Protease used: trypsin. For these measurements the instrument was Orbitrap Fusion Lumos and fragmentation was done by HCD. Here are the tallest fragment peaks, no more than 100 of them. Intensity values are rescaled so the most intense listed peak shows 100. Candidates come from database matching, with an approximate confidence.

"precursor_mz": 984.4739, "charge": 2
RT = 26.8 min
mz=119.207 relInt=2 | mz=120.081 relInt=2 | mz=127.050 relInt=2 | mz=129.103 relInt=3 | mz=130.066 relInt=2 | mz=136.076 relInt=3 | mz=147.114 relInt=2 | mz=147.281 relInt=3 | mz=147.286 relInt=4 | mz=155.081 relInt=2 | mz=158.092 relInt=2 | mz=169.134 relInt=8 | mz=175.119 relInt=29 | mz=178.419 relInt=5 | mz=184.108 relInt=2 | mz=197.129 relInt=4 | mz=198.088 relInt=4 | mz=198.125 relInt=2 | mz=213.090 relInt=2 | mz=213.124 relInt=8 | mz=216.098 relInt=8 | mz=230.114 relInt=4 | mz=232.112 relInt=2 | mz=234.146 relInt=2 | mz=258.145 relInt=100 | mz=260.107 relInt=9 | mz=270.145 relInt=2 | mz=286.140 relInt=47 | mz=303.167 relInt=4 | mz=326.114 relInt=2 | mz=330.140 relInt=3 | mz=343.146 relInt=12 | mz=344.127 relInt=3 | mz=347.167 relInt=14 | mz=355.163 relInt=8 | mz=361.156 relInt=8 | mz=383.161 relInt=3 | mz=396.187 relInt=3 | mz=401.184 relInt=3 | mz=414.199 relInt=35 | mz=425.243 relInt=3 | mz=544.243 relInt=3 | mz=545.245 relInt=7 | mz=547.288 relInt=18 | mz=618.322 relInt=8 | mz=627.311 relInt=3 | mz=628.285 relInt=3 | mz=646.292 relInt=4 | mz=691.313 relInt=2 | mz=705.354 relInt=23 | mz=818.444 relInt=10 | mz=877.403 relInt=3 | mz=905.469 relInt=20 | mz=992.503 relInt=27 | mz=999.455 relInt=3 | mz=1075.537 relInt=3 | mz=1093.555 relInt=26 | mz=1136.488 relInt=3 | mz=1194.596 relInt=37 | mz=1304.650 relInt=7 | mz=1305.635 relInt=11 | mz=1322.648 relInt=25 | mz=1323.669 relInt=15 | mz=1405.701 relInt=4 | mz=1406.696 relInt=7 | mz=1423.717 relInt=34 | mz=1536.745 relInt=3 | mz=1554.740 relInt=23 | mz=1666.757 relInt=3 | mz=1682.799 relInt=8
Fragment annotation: {"y1-NH3": 158.092, "y1": 175.119, "internal TQ": 230.114, "internal QM-CO": 232.112, "a2": 258.145, "internal QM": 260.107, "b2": 286.140, "y3-NH3": 330.140, "internal QMT-H2O": 343.146, "y3": 347.167, "internal QMT": 361.156, "b3-H2O": 396.187, "b3": 414.199, "b4": 545.245, "y5": 547.288, "y6": 618.322, "b5-H2O": 628.285, "b5": 646.292, "y7": 705.354, "y8": 818.444, "y9": 905.469, "y10": 992.503, "y11-H2O": 1075.537, "y11": 1093.555, "y12": 1194.596, "y13-H2O": 1304.650, "y13-NH3": 1305.635, "y13": 1322.648, "y14-H2O": 1405.701, "y14-NH3": 1406.696, "y14": 1423.717, "y15-H2O": 1536.745, "y15": 1554.740, "y16": 1682.799}
Proposed peptides:
#1 (cam)-DIQMTQTTSSLSASLGDR (0.40)
#2 D(cam)IQMTQTTSSLSASLGDR (0.35)
#3 none of these (0.25)
These differ only in where the modification sits.
Neutral mass: 1966.933 Da